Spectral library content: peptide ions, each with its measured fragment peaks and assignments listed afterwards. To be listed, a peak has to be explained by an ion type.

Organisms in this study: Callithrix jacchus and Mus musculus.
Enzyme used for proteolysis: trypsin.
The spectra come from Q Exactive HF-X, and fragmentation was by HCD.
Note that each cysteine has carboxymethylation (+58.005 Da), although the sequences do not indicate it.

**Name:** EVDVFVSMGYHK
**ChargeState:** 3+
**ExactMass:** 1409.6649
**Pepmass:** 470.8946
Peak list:
(102.055 11.1) <a1>
(104.053 12.8) <Imm-M>
(110.071 18.2) <Imm-H>
(120.081 100.0) <Imm-F>
(129.102 14.3) <y1-H2O>
(130.086 5.8) <y1-NH3>
(136.076 53.4) <Imm-Y>
(147.113 10.0) <y1>
(159.113 16.3) <int VS-CO>
(187.107 23.6) <int VS>
(201.123 12.9) <a2>
(211.108 7.5) <b2-H2O>
(215.101 8.1) <int VD>
(219.149 20.3) <int VF-CO>
(247.143 6.9) <int VF>
(266.160 4.2) <y2-H2O>
(284.171 7.4) <y2>
(326.133 5.3) <b3-H2O>
(362.169 6.0) <int DVF>
(504.256 6.7) <y4>
(635.290 4.4) <y5>
(722.328 28.7) <y6>
(821.398 7.0) <y7>
(968.464 5.7) <y8>
Estimated confidence: secure

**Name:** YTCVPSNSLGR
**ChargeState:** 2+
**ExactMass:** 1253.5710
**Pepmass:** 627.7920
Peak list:
(136.075 33.6) <Imm-Y>
(173.128 4.8) <int SL-CO>
(175.119 14.2) <y1>
(185.091 6.2) <int PS>
(201.123 4.2) <int SL>
(232.140 2.5) <y2>
(237.123 16.9) <a2>
(247.107 16.7) <b2-H2O>
(258.144 2.7) <int SLG>
(263.069 3.7) <int TC>
(265.117 13.1) <b2>
(299.137 2.4) <int PSN>
(365.696 4.2) <y7 2+>
(408.121 25.3) <b3-H2O>
(414.241 24.5) <y4-H2O>
(426.132 11.0) <b3>
(633.329 5.1) <y6>
(712.368 2.6) <y7-H2O>
(713.352 3.7) <y7-NH3>
(730.382 100.0) <y7>
(829.454 9.2) <y8>
(990.468 19.4) <y9>
Estimated confidence: secure

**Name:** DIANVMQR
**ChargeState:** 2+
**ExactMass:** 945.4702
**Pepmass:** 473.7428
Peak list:
(72.081 33.5) <Imm-V>
(84.045 12.6) <Imm-Q-NH3>
(86.097 100.0) <Imm-L/I>
(87.055 4.4) <Imm-N>
(88.040 5.9) <a1>
(101.071 7.3) <Imm-Q>
(104.053 6.3) <Imm-M>
(112.087 3.0) <Imm-R-NH3>
(158.092 3.0) <y1-NH3>
(175.119 22.3) <y1>
(201.123 58.1) <a2>
(229.118 20.8) <b2>
(303.176 3.0) <y2>
(434.217 8.2) <y3>
(533.287 4.8) <y4>
(647.332 8.1) <y5>
(718.364 13.0) <y6>
Estimated confidence: secure